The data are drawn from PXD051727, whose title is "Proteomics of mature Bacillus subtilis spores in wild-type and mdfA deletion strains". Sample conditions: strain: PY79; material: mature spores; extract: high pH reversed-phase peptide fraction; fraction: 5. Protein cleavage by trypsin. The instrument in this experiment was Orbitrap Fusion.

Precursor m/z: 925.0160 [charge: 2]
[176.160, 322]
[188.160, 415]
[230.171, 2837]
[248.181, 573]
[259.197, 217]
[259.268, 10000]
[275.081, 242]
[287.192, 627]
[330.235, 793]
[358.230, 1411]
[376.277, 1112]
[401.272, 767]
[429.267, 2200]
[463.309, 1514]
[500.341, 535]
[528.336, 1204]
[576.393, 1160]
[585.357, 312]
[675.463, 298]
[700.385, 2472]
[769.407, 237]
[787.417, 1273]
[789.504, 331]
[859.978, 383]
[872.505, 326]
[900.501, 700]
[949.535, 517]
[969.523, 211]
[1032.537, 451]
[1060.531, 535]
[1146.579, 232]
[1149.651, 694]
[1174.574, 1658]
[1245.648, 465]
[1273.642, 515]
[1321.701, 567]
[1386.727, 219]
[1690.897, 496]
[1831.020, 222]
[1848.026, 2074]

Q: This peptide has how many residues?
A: Length: 14 residues.

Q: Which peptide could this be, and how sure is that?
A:
#1 [TMT6plex]-GAAVGDSLC[Carbamidomethyl]NVLSK[TMT6plex] - 99%

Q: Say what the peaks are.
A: cleaved tag (230.171); a1 (259.197); internal-C[Carbamidomethyl]N (275.081); b1 (287.192); a2 (330.235); b2 (358.230); y1 (376.277); a3 (401.272); b3 (429.267); y2 (463.309); a4 (500.341); b4 (528.336); y3 (576.393); b5 (585.357); y4 (675.463); b6 (700.385); b7-H2O (769.407); b7 (787.417); y5 (789.504); a8 (872.505); b8 (900.501); y6 (949.535); a9 (1032.537); b9 (1060.531); a10 (1146.579); y8 (1149.651); b10 (1174.574); a11 (1245.648); b11 (1273.642); y10 (1321.701); b12 (1386.727)